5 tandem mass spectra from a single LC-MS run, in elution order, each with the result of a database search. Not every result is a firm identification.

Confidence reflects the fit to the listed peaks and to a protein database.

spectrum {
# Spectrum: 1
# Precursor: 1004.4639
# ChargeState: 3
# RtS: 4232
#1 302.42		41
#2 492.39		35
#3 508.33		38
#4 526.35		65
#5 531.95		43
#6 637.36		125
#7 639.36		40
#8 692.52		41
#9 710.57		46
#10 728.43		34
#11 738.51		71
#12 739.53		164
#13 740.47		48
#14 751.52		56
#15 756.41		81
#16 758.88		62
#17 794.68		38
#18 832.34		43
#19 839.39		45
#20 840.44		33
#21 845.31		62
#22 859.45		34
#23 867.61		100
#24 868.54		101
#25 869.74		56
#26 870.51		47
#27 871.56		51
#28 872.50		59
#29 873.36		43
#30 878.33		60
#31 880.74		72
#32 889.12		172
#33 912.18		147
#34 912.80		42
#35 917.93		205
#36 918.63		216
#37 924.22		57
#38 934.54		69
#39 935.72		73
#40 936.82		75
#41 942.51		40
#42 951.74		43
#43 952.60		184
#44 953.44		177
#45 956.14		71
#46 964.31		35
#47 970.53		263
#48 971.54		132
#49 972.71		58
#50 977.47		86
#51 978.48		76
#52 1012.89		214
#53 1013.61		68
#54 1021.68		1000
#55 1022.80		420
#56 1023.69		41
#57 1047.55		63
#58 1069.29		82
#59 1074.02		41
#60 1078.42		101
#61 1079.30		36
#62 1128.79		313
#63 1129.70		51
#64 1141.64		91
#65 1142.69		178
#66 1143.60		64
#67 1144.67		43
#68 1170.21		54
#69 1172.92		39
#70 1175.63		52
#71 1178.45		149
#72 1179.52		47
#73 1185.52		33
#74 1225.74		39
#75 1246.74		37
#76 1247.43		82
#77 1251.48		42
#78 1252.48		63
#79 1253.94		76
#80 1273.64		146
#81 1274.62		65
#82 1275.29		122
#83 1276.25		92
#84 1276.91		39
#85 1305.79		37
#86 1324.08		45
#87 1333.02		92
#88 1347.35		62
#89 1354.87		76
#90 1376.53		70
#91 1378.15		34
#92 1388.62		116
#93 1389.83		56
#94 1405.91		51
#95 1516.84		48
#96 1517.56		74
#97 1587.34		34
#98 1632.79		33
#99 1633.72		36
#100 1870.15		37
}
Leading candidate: FLSN[Deamidated]GHVTIPGQQDKDMFQETMEAMR (0.98)
PTMs: deamidation on N4
Protein: Myosin-9 (MYH9, P35579)
Residues: 302-327
Ions assigned: 1021.68 [y17^2], 1128.79 [y19^2], 970.53 [b9], 917.93 [y24^3], 952.60 [b9-H2O], 1142.69 [y9], 889.12 [y23^3], 739.53 [b14-H2O^2 or b7-NH3], 1178.45 [y20^2], 1273.64 [y10], 971.54 [b9 isotope], 637.36 [y5], 1275.29 [y22^2], 1388.62 [y11], 1078.42 [y18^2], 867.61 [y7], 1333.02 [y23^2], 977.47 [y8-H2O], 1069.29 [y18-H2O^2], 756.41 [b7], 1274.62 [y10 isotope], 1143.60 [y9 isotope], 1516.84 [y12], 639.36 [b6-H2O], 1246.74 [y21^2], 728.43 [a7]

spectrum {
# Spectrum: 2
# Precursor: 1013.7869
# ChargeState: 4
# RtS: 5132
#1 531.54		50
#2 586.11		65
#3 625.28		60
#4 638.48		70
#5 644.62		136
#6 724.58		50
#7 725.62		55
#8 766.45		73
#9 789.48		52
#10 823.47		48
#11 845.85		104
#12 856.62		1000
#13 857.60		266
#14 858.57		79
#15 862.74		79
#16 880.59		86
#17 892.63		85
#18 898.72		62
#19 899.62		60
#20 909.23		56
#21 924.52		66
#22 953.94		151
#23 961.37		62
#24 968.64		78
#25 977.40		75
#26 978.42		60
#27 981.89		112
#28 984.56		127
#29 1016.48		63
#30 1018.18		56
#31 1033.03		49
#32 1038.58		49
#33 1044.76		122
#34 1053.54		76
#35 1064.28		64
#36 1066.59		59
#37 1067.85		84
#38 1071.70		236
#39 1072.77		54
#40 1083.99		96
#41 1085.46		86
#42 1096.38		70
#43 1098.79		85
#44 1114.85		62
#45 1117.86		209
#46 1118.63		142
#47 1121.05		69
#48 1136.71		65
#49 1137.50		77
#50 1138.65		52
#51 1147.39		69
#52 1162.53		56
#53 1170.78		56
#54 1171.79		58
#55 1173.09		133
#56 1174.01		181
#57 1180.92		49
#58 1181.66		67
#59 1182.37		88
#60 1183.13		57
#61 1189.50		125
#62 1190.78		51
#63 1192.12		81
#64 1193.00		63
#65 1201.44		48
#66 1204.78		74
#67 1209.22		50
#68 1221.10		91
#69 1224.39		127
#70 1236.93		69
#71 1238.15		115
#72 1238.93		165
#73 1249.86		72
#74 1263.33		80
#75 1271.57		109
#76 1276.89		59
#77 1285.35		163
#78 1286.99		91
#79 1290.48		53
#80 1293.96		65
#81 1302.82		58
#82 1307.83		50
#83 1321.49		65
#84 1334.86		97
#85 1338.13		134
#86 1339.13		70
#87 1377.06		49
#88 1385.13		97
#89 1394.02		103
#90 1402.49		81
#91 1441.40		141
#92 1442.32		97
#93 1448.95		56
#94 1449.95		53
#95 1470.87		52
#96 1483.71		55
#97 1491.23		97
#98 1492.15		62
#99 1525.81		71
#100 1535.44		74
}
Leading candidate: KLHEEEIQELQAQIQEQHVQIDVDVSKPDLTAALR via the M+1 peak (0.65) / KLHEEEIQELQAQ[Deamidated]IQEQHVQIDVDVSKPDLTAALR (0.15) / anything else (0.20)
Ions assigned for the leading candidate: 856.62 [y8], 857.60 [y8 isotope], 1071.70 [y10], 1117.86 [y20^2], 1441.40 [b24^2], 644.62 [y6], 1338.13 [y24^2], 984.56 [y9], 1238.15 [y22^2], 845.85 [b14^2 or b21-H2O^3], 1491.23 [b25^2], 892.63 [y24^3], 766.45 [b6], 1249.86 [b10], 1136.71 [b9], 1276.89 [b21^2], 1448.95 [b12], 1170.78 [y11], 1072.77 [y10 isotope], 1449.95 [b12 isotope], 531.54 [y5]

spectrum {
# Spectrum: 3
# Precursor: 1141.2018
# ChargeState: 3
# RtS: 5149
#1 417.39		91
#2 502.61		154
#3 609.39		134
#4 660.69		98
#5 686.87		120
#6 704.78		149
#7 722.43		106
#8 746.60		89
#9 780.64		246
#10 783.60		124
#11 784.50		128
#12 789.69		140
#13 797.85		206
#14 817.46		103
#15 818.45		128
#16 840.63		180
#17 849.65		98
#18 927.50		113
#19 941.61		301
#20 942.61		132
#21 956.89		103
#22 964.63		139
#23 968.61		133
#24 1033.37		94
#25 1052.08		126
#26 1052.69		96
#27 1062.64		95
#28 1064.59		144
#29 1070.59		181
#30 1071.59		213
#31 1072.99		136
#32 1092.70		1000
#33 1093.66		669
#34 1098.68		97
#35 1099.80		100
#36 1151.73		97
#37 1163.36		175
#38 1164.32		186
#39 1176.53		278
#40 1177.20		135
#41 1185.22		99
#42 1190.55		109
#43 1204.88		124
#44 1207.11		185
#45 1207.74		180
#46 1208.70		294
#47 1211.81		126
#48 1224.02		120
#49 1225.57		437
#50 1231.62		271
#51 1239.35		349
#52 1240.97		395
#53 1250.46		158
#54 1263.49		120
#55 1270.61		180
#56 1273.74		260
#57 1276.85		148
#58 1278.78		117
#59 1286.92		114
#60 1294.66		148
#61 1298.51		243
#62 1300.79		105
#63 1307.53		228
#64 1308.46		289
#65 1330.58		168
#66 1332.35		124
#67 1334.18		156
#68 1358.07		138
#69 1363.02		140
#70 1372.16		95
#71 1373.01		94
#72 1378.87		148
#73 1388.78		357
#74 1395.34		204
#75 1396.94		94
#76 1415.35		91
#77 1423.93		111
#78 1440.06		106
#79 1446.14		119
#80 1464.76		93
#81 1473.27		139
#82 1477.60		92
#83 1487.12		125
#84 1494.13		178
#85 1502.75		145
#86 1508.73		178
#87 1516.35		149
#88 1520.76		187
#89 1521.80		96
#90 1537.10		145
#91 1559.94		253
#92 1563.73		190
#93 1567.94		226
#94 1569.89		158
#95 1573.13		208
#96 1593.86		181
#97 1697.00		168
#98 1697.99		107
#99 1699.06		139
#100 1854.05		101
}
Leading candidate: FRCPEALFQ[+0.9840]PSFLGMESCGIHETTFNSIMK (0.40) / FRCPEALFQPSFLGMESCGIHETTFNSIMK via the M+1 peak (0.10) / anything else (0.50)
Ions assigned for the leading candidate: 1240.97 [b22^2], 941.61 [y8], 1559.94 [y28^2], 1567.94 [y14], 1573.13 [b28^2], 1395.34 [y25^2], 1070.59 [y9], 840.63 [y7], 1207.74 [y10], 1697.00 [y15], 1516.35 [b27^2], 964.63 [b8], 1072.99 [y19^2], 942.61 [y8 isotope], 1697.99 [y15 isotope], 722.43 [y6-NH3], 817.46 [b7]

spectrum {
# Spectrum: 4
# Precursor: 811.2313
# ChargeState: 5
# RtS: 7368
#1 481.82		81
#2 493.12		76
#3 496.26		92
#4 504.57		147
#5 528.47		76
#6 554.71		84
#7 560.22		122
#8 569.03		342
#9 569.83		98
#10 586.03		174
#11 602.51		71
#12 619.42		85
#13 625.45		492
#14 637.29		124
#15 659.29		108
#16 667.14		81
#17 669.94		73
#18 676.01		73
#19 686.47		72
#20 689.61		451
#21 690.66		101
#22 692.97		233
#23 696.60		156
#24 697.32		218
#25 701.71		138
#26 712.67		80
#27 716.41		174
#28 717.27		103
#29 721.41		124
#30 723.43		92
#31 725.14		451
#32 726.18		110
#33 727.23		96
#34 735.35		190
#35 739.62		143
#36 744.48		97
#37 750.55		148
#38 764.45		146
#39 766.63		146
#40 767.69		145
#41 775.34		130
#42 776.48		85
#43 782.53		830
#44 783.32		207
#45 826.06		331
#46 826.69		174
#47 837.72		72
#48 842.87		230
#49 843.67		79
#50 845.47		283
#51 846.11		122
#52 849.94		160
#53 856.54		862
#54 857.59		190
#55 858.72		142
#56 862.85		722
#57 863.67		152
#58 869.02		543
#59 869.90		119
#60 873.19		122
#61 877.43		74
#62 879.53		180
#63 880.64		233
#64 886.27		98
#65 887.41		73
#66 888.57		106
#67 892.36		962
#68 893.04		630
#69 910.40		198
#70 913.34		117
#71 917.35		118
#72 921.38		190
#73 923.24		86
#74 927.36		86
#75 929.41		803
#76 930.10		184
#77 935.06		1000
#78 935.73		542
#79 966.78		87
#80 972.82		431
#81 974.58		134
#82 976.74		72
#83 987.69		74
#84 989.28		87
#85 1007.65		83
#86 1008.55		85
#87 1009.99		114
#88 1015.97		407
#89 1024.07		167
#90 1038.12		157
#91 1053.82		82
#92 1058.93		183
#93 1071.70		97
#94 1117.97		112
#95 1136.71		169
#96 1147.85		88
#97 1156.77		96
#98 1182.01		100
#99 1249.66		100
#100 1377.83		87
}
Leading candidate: KLHEEEIQELQAQIQEQHVQIDVDVSKPDLTAALR via the M+1 peak (0.85) / anything else (0.15)
PTMs: none
Protein: Vimentin (VIM, P08670)
Residues: 236-270
Ions assigned: 935.06 [y25^3], 892.36 [y24^3], 856.54 [y8], 625.45 [b10^2], 689.61 [b11^2], 725.14 [b12^2], 972.82 [y26^3], 1015.97 [y27^3], 569.03 [b9^2], 826.06 [y22^3], 857.59 [y8 isotope], 879.53 [b7], 1136.71 [b9 or b29^3], 1038.12 [b17^2], 637.29 [b5], 1249.66 [b10], 1071.70 [y10], 1377.83 [b11], 989.28 [y18^2], 1007.65 [b8], 493.12 [y9^2]

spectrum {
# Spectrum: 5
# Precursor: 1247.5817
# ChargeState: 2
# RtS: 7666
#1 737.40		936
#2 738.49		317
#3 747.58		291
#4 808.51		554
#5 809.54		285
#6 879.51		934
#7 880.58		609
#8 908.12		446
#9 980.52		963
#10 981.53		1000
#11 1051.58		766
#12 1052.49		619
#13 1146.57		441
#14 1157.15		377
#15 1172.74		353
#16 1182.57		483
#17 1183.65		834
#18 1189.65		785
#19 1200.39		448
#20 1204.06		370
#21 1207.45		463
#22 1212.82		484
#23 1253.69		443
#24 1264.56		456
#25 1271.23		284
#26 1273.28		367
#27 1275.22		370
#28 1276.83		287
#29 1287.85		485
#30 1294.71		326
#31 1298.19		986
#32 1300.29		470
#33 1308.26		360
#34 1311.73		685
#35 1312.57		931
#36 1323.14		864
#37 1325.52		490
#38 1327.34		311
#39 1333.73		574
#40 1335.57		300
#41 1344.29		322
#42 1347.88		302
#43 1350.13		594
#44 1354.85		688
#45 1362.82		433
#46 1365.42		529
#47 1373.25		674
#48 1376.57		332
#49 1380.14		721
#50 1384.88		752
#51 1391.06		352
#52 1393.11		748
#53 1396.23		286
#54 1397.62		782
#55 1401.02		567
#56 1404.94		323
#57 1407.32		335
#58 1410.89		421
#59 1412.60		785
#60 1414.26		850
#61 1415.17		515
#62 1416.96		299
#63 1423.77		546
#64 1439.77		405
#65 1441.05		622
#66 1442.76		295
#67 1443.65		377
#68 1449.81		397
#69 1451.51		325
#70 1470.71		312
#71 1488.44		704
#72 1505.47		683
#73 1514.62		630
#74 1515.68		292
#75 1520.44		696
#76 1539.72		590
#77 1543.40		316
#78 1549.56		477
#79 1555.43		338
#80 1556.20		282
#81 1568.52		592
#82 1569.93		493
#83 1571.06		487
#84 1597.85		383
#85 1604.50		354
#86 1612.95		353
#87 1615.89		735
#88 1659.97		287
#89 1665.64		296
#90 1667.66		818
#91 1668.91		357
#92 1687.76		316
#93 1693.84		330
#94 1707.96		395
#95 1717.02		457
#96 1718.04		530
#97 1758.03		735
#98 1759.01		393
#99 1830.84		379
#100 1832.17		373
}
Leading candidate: LCYVALDFEQEMATAASSSSLEK via the M+1 peak (0.40) / LCYVALDFEQ[+0.9840]EMATAASSSSLEK (0.30) / anything else (0.30)
Ions assigned for the leading candidate: 980.52 [y10], 737.40 [y7], 879.51 [y9], 1051.58 [y11], 1311.73 [y13], 1052.49 [y11 isotope], 880.58 [y9 isotope], 808.51 [y8], 1182.57 [b10 or y12], 1439.77 [y14], 1830.84 [y17], 738.49 [y7 isotope], 1442.76 [b12], 809.54 [y8 isotope]

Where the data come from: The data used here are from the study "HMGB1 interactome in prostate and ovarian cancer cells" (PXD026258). Material from Homo sapiens was analysed. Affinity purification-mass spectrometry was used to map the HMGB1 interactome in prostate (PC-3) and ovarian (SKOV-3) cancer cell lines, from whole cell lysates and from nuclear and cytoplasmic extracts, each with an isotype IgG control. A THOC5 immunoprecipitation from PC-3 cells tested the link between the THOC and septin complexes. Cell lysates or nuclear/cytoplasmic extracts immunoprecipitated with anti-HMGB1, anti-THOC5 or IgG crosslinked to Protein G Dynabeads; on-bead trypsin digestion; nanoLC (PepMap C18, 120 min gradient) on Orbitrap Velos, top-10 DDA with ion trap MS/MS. Sample details: material: cancer cells. The digest was prepared with trypsin. Spectra from LTQ Orbitrap Velos, fragmentation method CID. Fragment masses are of low resolution, good to about 0.5 m/z.